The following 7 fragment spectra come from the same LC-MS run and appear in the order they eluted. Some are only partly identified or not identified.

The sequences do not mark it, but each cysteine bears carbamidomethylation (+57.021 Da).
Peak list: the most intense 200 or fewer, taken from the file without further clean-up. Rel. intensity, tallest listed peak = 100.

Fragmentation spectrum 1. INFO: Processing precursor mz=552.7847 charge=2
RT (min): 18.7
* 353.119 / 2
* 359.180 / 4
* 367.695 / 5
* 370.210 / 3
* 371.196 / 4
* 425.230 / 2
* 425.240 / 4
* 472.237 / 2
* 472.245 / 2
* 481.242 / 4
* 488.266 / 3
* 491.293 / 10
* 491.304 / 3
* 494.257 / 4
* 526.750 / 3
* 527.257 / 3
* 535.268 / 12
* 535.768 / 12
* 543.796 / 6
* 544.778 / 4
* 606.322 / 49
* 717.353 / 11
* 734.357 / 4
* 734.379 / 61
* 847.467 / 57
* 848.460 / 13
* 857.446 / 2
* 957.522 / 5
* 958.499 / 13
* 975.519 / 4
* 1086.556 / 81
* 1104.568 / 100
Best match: EQIQDTSKR
Posterior probability: 90%
Share of listed intensity explained: 68%
Residues whose order the peaks leave open: T6-R9
What each peak is: 359.180 (y6-NH3 2+), 367.695 (y6 2+), 370.210 (int(QIQ)), 371.196 (b3), 481.242 (b4-H2O), 488.266 (y8 2+), 491.293 (y4), 606.322 (y5), 717.353 (y6-NH3), 734.379 (y6), 847.467 (y7), 957.522 (y8-H2O), 958.499 (y8-NH3), 975.519 (y8), 1104.568 (p)

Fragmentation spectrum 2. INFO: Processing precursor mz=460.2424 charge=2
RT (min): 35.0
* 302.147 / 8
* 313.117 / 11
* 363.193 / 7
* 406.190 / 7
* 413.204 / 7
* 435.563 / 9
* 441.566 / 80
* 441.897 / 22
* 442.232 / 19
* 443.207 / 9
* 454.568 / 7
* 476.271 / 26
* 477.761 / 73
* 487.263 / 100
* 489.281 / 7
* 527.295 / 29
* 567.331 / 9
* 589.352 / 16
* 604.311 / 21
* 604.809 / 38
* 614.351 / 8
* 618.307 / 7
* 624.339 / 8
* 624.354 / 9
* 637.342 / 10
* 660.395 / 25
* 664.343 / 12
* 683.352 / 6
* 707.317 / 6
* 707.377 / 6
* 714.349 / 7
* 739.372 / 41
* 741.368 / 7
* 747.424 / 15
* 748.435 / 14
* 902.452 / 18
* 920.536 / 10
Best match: DGSALIESK
Posterior probability: 90%
Share of listed intensity explained: 14%
Residues whose order the peaks leave open: D1-G2, E7-K9
What each peak is: 313.117 (b4-H2O), 363.193 (y3), 476.271 (y4), 589.352 (y5), 660.395 (y6), 747.424 (y7)

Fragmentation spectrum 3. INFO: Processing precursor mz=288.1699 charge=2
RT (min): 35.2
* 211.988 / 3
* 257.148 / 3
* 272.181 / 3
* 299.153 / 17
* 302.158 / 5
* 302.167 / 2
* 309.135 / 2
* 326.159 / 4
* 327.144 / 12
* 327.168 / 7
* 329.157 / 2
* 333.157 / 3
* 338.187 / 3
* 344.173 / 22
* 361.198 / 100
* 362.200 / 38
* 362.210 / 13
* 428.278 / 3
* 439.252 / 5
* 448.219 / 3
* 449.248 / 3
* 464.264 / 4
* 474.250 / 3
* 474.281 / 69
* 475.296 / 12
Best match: no peptide assigned

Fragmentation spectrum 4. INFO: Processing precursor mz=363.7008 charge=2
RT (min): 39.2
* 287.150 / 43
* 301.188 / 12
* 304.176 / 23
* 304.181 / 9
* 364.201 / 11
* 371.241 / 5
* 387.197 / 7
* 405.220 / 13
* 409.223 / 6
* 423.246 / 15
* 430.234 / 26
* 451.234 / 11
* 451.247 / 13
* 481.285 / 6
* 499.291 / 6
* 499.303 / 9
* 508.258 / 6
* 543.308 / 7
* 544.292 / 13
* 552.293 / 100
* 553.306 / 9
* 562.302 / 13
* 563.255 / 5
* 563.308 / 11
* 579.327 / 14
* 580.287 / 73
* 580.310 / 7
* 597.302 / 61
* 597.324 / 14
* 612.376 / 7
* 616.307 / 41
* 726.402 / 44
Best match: no peptide assigned

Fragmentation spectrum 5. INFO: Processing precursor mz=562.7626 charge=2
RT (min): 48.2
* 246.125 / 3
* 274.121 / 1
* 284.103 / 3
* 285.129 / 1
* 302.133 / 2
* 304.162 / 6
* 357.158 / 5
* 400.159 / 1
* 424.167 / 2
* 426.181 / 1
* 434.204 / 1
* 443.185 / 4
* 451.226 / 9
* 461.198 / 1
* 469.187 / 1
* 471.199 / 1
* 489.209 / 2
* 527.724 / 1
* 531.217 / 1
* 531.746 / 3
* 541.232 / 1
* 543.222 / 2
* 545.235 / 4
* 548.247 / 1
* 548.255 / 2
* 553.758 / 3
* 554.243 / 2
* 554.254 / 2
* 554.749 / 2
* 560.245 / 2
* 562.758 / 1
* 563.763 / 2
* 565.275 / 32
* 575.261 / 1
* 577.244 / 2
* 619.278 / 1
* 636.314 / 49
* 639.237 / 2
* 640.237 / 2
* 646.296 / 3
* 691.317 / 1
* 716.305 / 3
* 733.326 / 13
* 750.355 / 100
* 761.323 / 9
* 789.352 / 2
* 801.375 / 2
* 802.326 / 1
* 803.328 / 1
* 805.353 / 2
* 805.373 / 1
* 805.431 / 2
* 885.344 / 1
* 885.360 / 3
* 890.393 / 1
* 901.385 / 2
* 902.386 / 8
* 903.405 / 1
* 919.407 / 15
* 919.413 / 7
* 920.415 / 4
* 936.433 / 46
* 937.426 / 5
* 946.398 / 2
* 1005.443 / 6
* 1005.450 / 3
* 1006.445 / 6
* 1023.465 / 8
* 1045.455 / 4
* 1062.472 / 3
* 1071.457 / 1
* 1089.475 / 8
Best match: no peptide assigned

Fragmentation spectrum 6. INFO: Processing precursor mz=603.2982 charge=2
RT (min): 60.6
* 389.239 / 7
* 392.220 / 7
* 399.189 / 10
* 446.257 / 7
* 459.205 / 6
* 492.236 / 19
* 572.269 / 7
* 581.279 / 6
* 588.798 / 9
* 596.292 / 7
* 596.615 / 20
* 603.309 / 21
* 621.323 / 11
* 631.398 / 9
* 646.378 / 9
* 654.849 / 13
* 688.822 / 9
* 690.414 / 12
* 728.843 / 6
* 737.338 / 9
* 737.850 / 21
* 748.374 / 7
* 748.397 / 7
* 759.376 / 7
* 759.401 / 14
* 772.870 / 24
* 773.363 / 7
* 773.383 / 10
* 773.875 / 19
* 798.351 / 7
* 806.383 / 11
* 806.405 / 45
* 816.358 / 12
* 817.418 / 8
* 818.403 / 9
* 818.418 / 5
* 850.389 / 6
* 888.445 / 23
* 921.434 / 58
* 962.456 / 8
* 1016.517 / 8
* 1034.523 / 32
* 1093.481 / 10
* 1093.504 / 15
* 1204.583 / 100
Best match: none found

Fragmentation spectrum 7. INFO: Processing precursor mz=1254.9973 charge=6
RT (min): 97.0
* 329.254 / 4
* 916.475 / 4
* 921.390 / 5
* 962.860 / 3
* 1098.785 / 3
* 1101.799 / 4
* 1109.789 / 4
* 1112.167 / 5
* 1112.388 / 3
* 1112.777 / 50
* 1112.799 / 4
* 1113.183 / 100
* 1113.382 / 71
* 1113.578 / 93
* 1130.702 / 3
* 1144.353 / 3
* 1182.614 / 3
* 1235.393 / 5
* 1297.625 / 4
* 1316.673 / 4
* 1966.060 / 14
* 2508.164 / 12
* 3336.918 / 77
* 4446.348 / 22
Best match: no peptide assigned

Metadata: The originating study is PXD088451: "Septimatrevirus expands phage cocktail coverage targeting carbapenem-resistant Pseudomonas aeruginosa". For digestion, trypsin was used. What were the spectra measured on? timsTOF HT.